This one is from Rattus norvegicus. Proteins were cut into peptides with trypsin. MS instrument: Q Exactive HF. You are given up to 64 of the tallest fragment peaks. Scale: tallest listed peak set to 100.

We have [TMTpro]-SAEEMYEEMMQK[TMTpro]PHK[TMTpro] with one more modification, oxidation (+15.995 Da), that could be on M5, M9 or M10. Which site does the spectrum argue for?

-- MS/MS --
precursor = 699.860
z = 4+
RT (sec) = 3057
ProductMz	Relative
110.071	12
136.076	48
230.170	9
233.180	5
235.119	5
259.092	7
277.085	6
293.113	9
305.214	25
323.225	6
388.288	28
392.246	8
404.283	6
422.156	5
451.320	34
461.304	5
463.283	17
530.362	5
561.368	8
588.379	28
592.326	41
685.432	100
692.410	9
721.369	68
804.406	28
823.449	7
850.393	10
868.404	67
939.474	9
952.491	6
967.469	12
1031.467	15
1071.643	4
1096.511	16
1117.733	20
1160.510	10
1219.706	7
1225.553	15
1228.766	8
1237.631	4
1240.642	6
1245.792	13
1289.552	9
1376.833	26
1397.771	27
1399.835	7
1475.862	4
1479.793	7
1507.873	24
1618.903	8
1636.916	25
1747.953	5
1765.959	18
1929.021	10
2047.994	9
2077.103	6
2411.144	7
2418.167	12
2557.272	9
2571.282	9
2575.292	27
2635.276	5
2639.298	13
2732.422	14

Supporting ion data: b5 at 868.404, y7 at 1507.873 and y8 at 1636.916. Fit: M5, not M9. A fit to b5 at 868.404, y6 at 1376.833 and y8 at 1636.916 is obtained with M5 and not with M10. The peptide is [TMTpro]-SAEEM[Oxidation]YEEMMQK[TMTpro]PHK[TMTpro]; the site is M5.

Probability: 99%
Marked peaks: 451.320 is y1; 588.379 is y2; 685.432 is y3; 1117.733 is y4; 1245.792 is y5; 1376.833 is y6; 1507.873 is y7; 1636.916 is y8; 1765.959 is y9; 1929.021 is y10; 392.246 is b1; 463.283 is b2; 592.326 is b3; 721.369 is b4; 868.404 is b5; 1031.467 is b6; 1160.510 is b7; 1289.552 is b8; 1228.766 is y5-NH3; 1618.903 is y8-H2O; 1747.953 is y9-H2O; 804.406 is b5-CH4SO; 850.393 is b5-H2O; 967.469 is b6-CH4SO; 1225.553 is b8-CH4SO; 2047.994 is b12-CH4SO; 1096.511 is b13-NH3^2; 235.119 is PH internal; 259.092 is EE internal; 277.085 is EM[Oxidation] internal; 293.113 is YE internal; 422.156 is YEE internal; 530.362 is K[TMTpro]P internal; 561.368 is QK[TMTpro] internal; 692.410 is MQK[TMTpro] internal; 823.449 is MMQK[TMTpro] internal; 110.071 is imm H; 136.076 is imm Y; 305.214 is cleaved tag